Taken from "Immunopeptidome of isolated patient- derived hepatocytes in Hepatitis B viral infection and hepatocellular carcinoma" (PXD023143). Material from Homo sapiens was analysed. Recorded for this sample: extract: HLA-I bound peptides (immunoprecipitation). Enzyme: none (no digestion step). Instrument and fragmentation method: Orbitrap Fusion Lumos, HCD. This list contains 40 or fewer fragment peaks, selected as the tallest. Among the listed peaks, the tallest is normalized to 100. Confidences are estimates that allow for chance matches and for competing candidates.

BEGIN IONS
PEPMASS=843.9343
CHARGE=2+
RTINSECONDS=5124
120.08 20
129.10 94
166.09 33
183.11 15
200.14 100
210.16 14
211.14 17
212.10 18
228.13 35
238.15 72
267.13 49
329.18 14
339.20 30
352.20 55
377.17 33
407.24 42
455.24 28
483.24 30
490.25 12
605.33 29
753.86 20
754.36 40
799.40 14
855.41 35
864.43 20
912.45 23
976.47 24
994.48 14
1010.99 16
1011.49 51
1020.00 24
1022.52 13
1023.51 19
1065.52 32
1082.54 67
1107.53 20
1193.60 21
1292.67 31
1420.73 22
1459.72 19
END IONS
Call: NITNNGIHFAPLQTF
Confidence in the match: secure
Modified residues: none
Molecular formula: C77H115N21O22
Mass error: +0.9 ppm
Matched intensity: 47%
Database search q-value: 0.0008
Protein match: Short/branched chain specific acyl-CoA dehydrogenase, mitochondrial (ACADSB, P45954)
Protein's organism: Homo sapiens
Precursor neutral mass: 1685.854 Da
Explained peaks: y1 166.09 | y2 267.13 | y5 605.33 | y13 1459.72 | b2 228.13 | b3 329.18 | b8 864.43 | b9 1011.49 | b10 1082.54 | b12 1292.67 | b13 1420.73 | b10-NH3 1065.52 | a2 200.14 | internal-PL 211.14 | internal-PLQ 339.20 | internal-GIHF 455.24 | imm. F 120.08